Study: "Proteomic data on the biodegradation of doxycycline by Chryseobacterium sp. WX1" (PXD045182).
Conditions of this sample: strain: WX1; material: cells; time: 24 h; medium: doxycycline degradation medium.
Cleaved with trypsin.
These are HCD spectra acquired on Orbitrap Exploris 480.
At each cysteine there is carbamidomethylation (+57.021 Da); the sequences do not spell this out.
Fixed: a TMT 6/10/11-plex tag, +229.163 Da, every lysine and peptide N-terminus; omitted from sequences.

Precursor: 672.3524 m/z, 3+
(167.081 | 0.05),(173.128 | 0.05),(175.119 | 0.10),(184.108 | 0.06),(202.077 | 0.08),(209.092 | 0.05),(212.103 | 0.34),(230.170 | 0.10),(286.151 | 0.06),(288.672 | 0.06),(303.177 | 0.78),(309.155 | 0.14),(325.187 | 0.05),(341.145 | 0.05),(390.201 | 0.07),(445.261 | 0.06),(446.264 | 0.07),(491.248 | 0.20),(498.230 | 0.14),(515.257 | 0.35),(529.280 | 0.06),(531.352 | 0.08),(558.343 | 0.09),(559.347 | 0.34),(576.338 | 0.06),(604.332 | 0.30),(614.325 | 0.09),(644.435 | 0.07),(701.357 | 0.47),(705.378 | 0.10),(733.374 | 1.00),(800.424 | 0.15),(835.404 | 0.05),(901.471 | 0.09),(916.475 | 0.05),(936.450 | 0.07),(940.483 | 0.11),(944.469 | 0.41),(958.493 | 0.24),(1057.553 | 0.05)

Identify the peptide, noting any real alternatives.
  CTIEPNLGTVSVPDQR [very strong]

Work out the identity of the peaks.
[(175.119, "y_1"), (184.108, "int(PN-CO)"), (212.103, "int(PN)"), (230.170, "tag ion"), (286.151, "y_2-NH3"), (303.177, "y_2"), (325.187, "int(PNL)"), (341.145, "int(EPN)"), (390.201, "b_1"), (491.248, "b_2"), (498.230, "y_4-NH3"), (515.257, "y_4"), (576.338, "a_3"), (604.332, "b_3"), (614.325, "y_5"), (701.357, "y_6"), (705.378, "a_4"), (733.374, "b_4"), (800.424, "y_7"), (901.471, "y_8"), (916.475, "a_6"), (940.483, "y_9-H2O"), (944.469, "b_6"), (958.493, "y_9"), (1057.553, "b_7")]

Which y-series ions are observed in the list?
y1, y2, y4, y5, y6, y7, y8 and y9.

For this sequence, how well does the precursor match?
From the calculated m/z, 672.3525, an error of -0.1 ppm follows.

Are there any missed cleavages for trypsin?
No site was missed.

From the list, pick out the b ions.
b1, b2, b3, b4, b6 and b7.